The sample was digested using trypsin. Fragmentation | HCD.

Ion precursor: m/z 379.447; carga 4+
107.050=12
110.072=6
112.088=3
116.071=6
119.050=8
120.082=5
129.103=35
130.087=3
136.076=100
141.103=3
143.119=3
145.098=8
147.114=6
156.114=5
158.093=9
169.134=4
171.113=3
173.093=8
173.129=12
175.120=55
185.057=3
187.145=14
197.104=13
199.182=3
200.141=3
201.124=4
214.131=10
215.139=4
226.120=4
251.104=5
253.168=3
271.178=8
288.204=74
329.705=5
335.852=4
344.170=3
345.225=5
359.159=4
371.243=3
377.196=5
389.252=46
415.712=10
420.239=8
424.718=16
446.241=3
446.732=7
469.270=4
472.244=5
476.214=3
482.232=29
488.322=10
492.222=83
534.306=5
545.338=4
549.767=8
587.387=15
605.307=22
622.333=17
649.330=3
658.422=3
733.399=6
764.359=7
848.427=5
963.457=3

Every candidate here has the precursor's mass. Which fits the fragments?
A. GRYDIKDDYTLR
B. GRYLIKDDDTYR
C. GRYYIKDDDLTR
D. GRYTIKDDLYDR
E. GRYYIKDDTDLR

Final answer: A, GRYDIKDDYTLR. Per candidate, the matched b and y ions number 12 for A, 3 for B, 4 for C, 3 for D and 4 for E.

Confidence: 99%
Assignments:
ion	m/z
imm(Y)	136.076
b4	492.222
y2	288.204
y1	175.120
y3	389.252
b8++	482.232
b5	605.307
b7++	424.718
internal TL-CO	187.145
b2-NH3	197.104
b7-H2O++	415.712
b2	214.131
y1-NH3	158.093
y2-NH3	271.178
y7-H2O++	446.732
y6-H2O	764.359
b6	733.399
y4-H2O	534.306
b7	848.427
b3	377.196
internal DIKD	472.244
internal KDD	359.159
internal TL	215.139
y5-H2O	649.330
imm(R-NH3)	112.088
y3-H2O	371.243
b8	963.457